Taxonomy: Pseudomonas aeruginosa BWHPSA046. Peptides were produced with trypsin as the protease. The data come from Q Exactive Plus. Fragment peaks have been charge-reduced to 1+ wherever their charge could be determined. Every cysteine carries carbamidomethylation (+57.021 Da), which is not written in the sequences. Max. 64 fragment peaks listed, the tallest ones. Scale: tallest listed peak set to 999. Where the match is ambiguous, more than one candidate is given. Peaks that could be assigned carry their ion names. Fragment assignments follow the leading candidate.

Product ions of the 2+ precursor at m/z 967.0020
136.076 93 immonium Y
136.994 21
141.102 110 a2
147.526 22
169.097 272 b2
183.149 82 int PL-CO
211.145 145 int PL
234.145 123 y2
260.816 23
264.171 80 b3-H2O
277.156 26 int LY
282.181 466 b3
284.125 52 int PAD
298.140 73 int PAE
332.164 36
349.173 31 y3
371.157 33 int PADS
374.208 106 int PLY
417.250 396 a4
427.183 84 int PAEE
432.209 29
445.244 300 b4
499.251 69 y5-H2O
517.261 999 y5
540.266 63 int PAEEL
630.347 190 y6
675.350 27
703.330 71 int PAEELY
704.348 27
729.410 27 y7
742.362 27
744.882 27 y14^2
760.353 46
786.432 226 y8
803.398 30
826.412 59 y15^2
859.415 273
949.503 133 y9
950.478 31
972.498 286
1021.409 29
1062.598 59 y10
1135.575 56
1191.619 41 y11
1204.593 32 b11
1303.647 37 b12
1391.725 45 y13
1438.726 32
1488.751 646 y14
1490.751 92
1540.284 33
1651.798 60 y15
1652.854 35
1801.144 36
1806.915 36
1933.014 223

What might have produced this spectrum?
APLYPAEELYGVIPADSK
Conf.: 0.99

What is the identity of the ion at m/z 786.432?
The signal at m/z 786.432 is annotated y8: the last 8 residues (GVIPADSK), charge 1+.